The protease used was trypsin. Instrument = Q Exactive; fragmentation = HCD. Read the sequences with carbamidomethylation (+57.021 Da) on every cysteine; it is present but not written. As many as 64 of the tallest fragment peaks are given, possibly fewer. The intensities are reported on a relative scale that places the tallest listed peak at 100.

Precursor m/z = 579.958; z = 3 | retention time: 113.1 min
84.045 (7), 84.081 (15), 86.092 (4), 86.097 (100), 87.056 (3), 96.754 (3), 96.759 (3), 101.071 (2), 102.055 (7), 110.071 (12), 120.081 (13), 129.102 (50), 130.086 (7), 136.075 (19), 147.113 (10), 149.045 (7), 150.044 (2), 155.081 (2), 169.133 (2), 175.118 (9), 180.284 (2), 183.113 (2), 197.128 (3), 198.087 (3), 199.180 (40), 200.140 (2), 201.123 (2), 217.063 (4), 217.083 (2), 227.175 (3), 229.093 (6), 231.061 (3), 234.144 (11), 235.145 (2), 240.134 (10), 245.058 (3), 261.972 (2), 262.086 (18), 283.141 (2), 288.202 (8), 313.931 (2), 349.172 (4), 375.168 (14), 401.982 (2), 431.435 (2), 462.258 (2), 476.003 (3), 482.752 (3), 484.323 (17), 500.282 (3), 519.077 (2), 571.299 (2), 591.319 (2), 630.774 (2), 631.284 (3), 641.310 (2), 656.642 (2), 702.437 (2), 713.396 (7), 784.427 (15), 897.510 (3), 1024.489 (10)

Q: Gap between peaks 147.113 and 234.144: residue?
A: Observed difference: 87.031. Matching residue: serine (S). Residue mass: 87.032.

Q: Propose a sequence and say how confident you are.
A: LIDDEKPNYSTIDSK
Confidence: 98%
Other contenders: nothing close

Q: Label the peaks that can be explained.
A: immonium E-H2O 84.045; immonium K-NH3 84.081; immonium L/I 86.097; immonium N 87.056; immonium E 102.055; y1-H2O 129.102; y1-NH3 130.086; immonium Y 136.075; y1 147.113; a2 199.180; b2 227.175; int(DD) 231.061; y2 234.144; y2 isotope 235.145; y3 349.172; int(PNY) 375.168; y4 462.258; y11 2+ 641.310; y9 1024.489

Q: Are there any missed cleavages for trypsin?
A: No missed cleavages.

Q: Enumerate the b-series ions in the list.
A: b2.